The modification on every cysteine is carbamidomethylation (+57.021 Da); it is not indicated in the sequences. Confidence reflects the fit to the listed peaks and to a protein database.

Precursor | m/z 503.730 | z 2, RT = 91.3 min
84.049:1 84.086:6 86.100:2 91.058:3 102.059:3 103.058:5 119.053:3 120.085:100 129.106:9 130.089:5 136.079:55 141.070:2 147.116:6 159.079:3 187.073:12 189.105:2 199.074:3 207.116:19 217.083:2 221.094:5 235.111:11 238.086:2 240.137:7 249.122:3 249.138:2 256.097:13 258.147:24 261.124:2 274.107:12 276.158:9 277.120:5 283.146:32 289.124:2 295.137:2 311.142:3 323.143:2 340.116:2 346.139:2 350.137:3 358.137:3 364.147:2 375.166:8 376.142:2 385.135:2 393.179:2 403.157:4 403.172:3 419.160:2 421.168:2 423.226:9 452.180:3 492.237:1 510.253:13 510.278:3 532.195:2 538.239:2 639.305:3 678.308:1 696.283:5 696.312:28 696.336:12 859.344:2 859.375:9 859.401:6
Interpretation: FYGESFEK - almost certain, 99%
Monoisotopic mass: 1005.4444 Da; Backbone bonds with an ion: 7 of 7; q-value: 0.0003; Observed mass: 1005.445 Da
Peaks accounted for: {"y1 +K": 147.116, "y2 +E": 276.158, "y3 +F": 423.226, "y4 +S": 510.253, "y5 +E": 639.305, "y6 +G": 696.312, "y7 +Y": 859.375, "b2 +FY": 311.142, "y1-NH3": 130.089, "y2-H2O": 258.147, "y4-H2O": 492.237, "y6-H2O": 678.308, "a2": 283.146, "int. GES": 274.107, "int. YGE": 350.137, "Imm-F": 120.085, "Imm-Y": 136.079}

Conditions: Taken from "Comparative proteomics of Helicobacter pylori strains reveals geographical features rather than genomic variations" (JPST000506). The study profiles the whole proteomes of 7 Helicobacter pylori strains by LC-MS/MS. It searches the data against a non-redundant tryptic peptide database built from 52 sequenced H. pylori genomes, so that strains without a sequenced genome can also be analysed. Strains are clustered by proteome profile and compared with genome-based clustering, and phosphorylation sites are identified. enzyme=trypsin.